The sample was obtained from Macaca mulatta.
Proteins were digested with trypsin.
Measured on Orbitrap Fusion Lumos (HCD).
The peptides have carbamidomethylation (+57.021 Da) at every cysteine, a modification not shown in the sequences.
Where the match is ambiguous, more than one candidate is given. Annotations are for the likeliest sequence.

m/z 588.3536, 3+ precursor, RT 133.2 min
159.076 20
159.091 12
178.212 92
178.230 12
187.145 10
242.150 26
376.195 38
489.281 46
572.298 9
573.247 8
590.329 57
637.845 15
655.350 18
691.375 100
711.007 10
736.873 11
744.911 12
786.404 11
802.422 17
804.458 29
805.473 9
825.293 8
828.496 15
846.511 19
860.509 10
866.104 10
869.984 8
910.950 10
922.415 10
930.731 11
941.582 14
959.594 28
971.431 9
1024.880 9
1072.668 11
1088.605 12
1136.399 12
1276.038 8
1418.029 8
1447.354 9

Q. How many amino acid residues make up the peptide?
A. 15 residues.

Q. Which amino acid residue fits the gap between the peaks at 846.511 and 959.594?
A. The interval measures 113.083 and matches leucine or isoleucine (L/I), residue mass 113.084.

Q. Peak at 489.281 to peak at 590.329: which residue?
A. Gap 101.048: threonine (T), residue mass 101.048.

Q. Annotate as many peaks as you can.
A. 691.38 [y6], 590.33 [y5], 489.28 [y4], 376.20 [y3], 804.46 [y7], 959.59 [b8], 242.15 [b2], 846.51 [b7], 828.50 [b7-H2O], 941.58 [b8-H2O]

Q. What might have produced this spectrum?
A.
* LQLKYLSLLTTLSNR | confident

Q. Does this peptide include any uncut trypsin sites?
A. 1 missed: after K4.

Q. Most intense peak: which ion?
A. The ion observed at m/z 691.375 is y6. It represents the last 6 residues (TTLSNR), charge 1+.